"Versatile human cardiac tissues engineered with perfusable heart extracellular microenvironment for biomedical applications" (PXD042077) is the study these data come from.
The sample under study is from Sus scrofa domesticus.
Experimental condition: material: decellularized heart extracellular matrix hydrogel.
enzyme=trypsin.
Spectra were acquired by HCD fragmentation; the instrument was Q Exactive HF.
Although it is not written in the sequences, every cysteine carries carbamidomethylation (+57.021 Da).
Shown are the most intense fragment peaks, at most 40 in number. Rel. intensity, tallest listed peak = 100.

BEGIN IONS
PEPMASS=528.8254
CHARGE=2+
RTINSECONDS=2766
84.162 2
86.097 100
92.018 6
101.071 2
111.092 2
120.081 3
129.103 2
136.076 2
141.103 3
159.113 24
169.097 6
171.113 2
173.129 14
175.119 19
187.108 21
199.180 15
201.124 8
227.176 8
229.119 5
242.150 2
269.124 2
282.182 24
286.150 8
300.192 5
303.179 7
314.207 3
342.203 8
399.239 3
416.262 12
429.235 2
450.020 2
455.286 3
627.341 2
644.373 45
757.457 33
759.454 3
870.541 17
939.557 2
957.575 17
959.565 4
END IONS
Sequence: VSLLDLLQR, probability 99%
Chemical formula: C47H85N13O14
Mass error: +2.2 ppm
Measured neutral mass: 1055.636 Da
Residues whose order the peaks leave open: D5-L6
Marked peaks:
86.097 Imm-L/I
101.071 Imm-Q
159.113 a2
169.097 b2-H2O
173.129 SL-CO internal
175.119 y1
187.108 b2
199.180 LL-CO internal
201.124 SL internal
227.176 LL internal
229.119 LD internal
242.150 LQ internal
282.182 b3-H2O
286.150 y2-NH3
300.192 b3
303.179 y2
314.207 SLL internal
342.203 LLD internal
399.239 y3-NH3
416.262 y3
429.235 SLLD internal
455.286 LLDL internal
627.341 y5-NH3
644.373 y5
757.457 y6
870.541 y7
939.557 y8-H2O
957.575 y8